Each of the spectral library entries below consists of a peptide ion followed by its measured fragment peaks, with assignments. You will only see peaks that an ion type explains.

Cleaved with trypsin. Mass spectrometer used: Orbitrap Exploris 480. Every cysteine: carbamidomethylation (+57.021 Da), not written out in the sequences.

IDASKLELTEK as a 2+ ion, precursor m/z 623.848
129.102 38 [y1-H2O]
130.086 12 [y1-NH3]
147.113 23 [y1]
159.076 3 [internal AS]
187.071 3 [internal DA]
201.123 12 [a2]
215.139 5 [internal LT]
229.118 26 [b2]
258.145 8 [b5++]
276.156 7 [y2]
300.156 6 [b3]
377.203 8 [y3]
379.209 5 [b7++]
490.287 10 [y4]
515.281 3 [b5]
601.318 3 [y5-H2O]
619.329 16 [y5]
628.367 4 [b6]
714.402 4 [y6-H2O]
732.413 41 [y6]
757.408 10 [b7]
860.507 27 [y7]
870.491 3 [b8]
929.530 5 [y8-H2O]
947.540 40 [y8]
1000.561 6 [y9-H2O]
1018.577 65 [y9]
1115.591 17 [y10-H2O]
1133.604 100 [y10]
Confidence in the match: 0.99